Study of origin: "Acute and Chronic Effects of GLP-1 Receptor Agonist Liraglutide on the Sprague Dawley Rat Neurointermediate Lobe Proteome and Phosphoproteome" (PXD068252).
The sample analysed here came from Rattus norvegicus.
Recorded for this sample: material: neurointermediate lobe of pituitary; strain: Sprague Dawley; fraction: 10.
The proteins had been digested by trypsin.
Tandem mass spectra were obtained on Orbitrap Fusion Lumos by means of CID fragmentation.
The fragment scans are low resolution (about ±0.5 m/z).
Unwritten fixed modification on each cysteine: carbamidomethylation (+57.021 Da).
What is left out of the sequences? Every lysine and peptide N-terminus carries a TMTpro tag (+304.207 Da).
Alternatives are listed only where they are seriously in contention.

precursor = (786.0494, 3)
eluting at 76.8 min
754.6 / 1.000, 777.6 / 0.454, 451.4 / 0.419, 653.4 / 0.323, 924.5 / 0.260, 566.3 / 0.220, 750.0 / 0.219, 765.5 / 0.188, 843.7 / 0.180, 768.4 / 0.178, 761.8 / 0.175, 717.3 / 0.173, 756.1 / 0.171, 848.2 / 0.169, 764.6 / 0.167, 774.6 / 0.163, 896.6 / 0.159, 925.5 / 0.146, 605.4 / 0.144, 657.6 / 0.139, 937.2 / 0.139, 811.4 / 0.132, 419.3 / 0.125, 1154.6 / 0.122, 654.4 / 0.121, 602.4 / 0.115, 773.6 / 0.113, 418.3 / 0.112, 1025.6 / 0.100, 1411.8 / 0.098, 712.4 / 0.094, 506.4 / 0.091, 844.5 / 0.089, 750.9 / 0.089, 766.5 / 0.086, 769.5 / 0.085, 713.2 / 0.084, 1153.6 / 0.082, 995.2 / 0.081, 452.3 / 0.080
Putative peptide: YN[+0.9840]EVLTQCCTESDK
Est. probability: 95%
PTMs: deamidation on N2
Formula: C86[13C]14H160N20[15N]4O36S2
Mass error: +1.9 ppm
Matched intensity: 38%
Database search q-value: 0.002
Organism: Rattus norvegicus
Stretches of unproven order: Y1-E3, C8-E11
Ions assigned: 451.4 is y1, 653.4 is y3, 924.5 is b5, 566.3 is y2, 717.3 is y9^2, 764.6 is y10-18^2 or y4-18, 925.5 is b5 M+1, 657.6 is b8^2 or y8-18^2, 811.4 is b4, 654.4 is y3 M+1, 602.4 is y7^2, 773.6 is y10^2, 1025.6 is b6, 712.4 is b3, 1153.6 is b7, 452.3 is y1 M+1